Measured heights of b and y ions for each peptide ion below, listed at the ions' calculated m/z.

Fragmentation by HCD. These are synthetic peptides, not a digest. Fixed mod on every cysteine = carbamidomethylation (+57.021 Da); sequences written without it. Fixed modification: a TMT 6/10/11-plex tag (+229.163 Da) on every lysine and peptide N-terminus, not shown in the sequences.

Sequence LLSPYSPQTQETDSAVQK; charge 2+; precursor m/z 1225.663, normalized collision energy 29
    m=343.254 h=47 "b1"
    m=376.276 h=42 "y1"
    m=456.338 h=63 "b2"
    m=504.334 h=42 "y2"
    m=543.370 h=100 "b3"
    m=603.403 h=16 "y3"
    m=674.440 h=5 "y4"
    m=761.472 h=58 "y5"
    m=780.907 h=11 "y12(2+)"
    m=803.486 h=32 "b5"
    m=876.499 h=11 "y6"
    m=890.518 h=63 "b6"
    m=954.481 h=16 "y15(2+)"
    m=977.547 h=21 "y7"
    m=1106.589 h=16 "y8"
    m=1115.630 h=11 "b8"
    m=1234.648 h=11 "y9"
    m=1335.695 h=16 "y10"
    m=1344.736 h=11 "b10"
    m=1473.779 h=11 "b11"
    m=1560.807 h=53 "y12"
    m=1647.839 h=21 "y13"
    m=1689.853 h=21 "b13"
    m=1907.955 h=32 "y15"
    m=1946.991 h=5 "b16"
    m=1994.987 h=5 "y16"

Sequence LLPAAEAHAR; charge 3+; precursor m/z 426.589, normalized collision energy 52
    m=175.119 h=25 "y1"
    m=192.111 h=6 "y3(2+)"
    m=246.156 h=14 "y2"
    m=343.254 h=100 "b1"
    m=383.215 h=5 "y3"
    m=454.252 h=7 "y4"
    m=456.338 h=59 "b2"
    m=553.391 h=3 "b3"
    m=583.295 h=2 "y5"
    m=624.428 h=5 "b4"
    m=654.332 h=2 "y6"

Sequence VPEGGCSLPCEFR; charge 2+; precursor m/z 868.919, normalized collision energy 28
    m=175.119 h=7 "y1"
    m=322.187 h=14 "y2"
    m=329.239 h=100 "b1"
    m=426.291 h=1 "b2"
    m=555.334 h=8 "b3"
    m=612.355 h=1 "b4"
    m=704.803 h=25 "y12(2+)"
    m=708.313 h=12 "y5"
    m=821.397 h=3 "y6"
    m=829.408 h=1 "b6"
    m=916.440 h=4 "b7"
    m=1029.524 h=9 "b8"
    m=1125.482 h=1 "y9"
    m=1182.503 h=8 "y10"
    m=1311.546 h=2 "y11"
    m=1408.598 h=46 "y12"
    m=1415.650 h=2 "b11"
    m=1562.718 h=1 "b12"

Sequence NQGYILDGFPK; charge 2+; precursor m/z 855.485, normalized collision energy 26
    m=344.213 h=12 "b1"
    m=376.276 h=17 "y1"
    m=472.272 h=14 "b2"
    m=473.328 h=72 "y2"
    m=529.293 h=8 "b3"
    m=620.397 h=5 "y3"
    m=677.418 h=100 "y4"
    m=692.357 h=19 "b4"
    m=792.445 h=16 "y5"
    m=805.441 h=28 "b5"
    m=905.529 h=21 "y6"
    m=918.525 h=14 "b6"
    m=1018.613 h=11 "y7"
    m=1033.552 h=96 "b7"
    m=1090.573 h=9 "b8"
    m=1181.677 h=6 "y8"
    m=1237.641 h=34 "b9"
    m=1366.757 h=4 "y10"